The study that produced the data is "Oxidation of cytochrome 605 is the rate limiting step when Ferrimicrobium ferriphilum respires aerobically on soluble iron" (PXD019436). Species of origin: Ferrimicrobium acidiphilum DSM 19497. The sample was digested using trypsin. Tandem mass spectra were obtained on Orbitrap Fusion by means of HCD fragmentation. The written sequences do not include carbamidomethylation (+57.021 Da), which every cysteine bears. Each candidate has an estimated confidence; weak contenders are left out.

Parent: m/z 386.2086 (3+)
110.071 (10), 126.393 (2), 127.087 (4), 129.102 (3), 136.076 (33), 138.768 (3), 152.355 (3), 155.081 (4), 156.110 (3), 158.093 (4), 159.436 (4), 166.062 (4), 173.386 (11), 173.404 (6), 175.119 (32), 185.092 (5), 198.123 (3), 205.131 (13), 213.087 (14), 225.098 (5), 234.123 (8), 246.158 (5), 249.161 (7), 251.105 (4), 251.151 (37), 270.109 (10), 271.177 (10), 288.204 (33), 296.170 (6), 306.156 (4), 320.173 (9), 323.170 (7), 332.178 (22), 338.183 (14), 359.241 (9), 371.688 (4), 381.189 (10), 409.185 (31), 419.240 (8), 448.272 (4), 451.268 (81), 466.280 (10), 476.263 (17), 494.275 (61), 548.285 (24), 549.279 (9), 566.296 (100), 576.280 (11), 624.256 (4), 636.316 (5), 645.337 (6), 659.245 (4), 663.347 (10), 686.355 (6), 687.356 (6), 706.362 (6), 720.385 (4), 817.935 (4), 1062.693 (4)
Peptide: LHSVGPDYLR [0.99]
Formula: C52H81N15O15
Calculated mass: 1155.6037 Da
Explained intensity: 76%
Backbone bonds with an ion: 7 of 9
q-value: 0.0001
From protein: YbaK / prolyl-tRNA synthetases associated domain protein (FEAC_05350, A0A0D8FXB9)
Location: 84-93
Neutral mass: 1155.604 Da
Residues whose order the peaks leave open: L1-H2, V4-G5
Peaks accounted for:
- 110.07: imm(H)
- 127.09: int. GP-CO
- 136.08: imm(Y)
- 155.08: int. GP
- 158.09: y_1-NH3+
- 175.12: y_1+
- 185.09: int. PD-CO
- 213.09: int. PD
- 225.10: int. HS
- 251.15: b_2+
- 270.11: int. GPD
- 271.18: y_2-NH3+
- 288.20: y_2+
- 296.17: b_6++
- 320.17: b_3-H2O+
- 323.17: y_5-H2O++
- 332.18: y_5++
- 338.18: b_3+
- 381.19: int. HSVG
- 419.24: b_4-H2O+
- 451.27: y_3+
- 466.28: a_5+
- 476.26: b_5-H2O+
- 494.28: b_5+
- 548.29: y_4-H2O+
- 566.30: y_4+
- 645.34: y_5-H2O+
- 663.35: y_5+
- 706.36: b_7+